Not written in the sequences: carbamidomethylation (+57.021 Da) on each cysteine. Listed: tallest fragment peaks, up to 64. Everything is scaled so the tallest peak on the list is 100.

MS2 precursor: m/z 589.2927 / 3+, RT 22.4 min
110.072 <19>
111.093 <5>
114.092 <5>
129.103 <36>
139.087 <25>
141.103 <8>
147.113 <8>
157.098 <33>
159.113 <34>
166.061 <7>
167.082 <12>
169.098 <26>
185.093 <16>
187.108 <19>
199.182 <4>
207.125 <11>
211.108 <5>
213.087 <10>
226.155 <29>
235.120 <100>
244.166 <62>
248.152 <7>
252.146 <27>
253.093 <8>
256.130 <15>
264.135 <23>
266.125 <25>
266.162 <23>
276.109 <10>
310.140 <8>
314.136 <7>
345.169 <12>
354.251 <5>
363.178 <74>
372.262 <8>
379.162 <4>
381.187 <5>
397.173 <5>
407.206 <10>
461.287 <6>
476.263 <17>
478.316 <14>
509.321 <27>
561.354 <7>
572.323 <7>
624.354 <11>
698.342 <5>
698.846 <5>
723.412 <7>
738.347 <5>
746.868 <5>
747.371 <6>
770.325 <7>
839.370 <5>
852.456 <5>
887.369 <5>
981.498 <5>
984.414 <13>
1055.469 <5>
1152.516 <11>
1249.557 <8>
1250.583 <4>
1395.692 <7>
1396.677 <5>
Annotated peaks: y1+ +K (147.113), y2+ +P (244.166), y3+ +K (372.262), y4+ +H (509.321), y5+ +D (624.354), y6+ +V (723.412), y7+ +E (852.456), y8+ +E (981.498), y12+ (1395.692), y12++ (698.342), y13++ +P (746.868), b2+ +VS (187.108), y1-H2O+ (129.103), y2-H2O+ (226.155), y3-H2O+ (354.251), y13-NH3++ (738.347), b2-H2O+ (169.098), b3-H2O+ (256.130), a2+ (159.113), int. PPD (310.140), int. PDT (314.136), int. DHK (381.187), int. SPPD (397.173), H immonium (110.072), y12++ M+1 (698.846), y13++ M+1 (747.371)
Ranking:
- VSSPPDTTEEVDHKPK (confidence 0.99)
Modified residues: none | Formula: C75H120N20O29 | Monoisotopic mass: 1764.8530 Da | Mass error: +1.8 ppm | Matched intensity: 39% | Protein match: Na(+)/H(+) exchange regulatory cofactor NHE-RF3 (PDZK1, Q5T2W1) | Position in protein: 362-377 | Residues whose order the peaks leave open: V1-S2, P5-T8

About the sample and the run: Origin (species): Homo sapiens. Method used for fragmentation: HCD.